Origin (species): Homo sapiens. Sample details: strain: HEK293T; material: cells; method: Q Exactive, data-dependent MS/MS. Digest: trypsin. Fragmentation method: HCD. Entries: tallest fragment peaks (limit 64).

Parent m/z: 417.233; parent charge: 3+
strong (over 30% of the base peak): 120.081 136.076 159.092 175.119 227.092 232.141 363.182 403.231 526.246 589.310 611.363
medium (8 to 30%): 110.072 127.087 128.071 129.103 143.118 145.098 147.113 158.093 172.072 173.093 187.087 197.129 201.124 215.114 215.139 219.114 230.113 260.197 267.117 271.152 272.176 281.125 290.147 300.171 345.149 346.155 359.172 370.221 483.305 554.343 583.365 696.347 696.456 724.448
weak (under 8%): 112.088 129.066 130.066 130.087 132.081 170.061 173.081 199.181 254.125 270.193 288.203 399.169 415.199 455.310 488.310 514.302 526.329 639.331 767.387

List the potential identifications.
NRVLAGLYMGR
Confidence: 99%
Next best: n/a

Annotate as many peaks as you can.
112.088,Imm-R-NH3
129.066,internal AG
136.076,Imm-Y
158.093,y1-NH3+
175.119,y1+
215.114,y2-NH3+
232.141,y2+
254.125,b2-NH3+
271.152,b2+
346.155,y3-NH3+
363.182,y3+
370.221,b3+
455.310,a4+
483.305,b4+
526.246,y4+
554.343,b5+
583.365,a6+
611.363,b6+
639.331,y5+
696.347,y6+
696.456,a7+
724.448,b7+
767.387,y7+

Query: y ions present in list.
y1, y2, y3, y4, y5, y6 and y7.

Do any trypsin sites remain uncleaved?
missed=1; after R2.